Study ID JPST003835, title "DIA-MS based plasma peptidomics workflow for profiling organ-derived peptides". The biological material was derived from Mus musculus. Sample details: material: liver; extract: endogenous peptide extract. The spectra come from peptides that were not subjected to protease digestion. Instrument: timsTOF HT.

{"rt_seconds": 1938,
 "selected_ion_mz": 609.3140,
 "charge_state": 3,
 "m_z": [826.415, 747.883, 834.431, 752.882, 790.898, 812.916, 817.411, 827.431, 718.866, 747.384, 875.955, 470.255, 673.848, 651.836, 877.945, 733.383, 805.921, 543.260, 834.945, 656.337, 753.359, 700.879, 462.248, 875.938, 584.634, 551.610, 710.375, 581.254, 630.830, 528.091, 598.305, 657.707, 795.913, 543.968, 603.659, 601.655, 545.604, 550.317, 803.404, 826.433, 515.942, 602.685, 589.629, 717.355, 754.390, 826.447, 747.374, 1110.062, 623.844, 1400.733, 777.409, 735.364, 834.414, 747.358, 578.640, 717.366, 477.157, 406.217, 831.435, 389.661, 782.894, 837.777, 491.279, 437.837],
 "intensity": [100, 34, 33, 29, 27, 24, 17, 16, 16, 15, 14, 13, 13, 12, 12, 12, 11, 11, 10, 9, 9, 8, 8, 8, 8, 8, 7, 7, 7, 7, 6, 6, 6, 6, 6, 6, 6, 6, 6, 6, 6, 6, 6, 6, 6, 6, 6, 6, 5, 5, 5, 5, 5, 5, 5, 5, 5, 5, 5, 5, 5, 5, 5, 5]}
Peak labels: {"b17²⁺": 826.42, "y17²⁺": 834.43, "b16²⁺": 752.88, "b17-H2O²⁺": 817.41, "b18²⁺": 875.96, "y18²⁺": 877.95, "y16²⁺": 805.92, "int. PGGLH": 462.25, "y6": 581.25}
Peptide candidates:
1. ASGPGGLHADLLRGDSFVG (0.90)
Modified residues: none
Elemental formula: C79H124N24O26
Calculated mass: 1824.9119 Da
Precursor error: +4.5 ppm
Intensity explained: 33%
Backbone bonds with an ion: 7 of 18
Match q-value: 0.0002
Protein's organism: Mus musculus
Measured neutral mass: 1824.920 Da
Residues the ladder does not order: P4-R13, G14-S16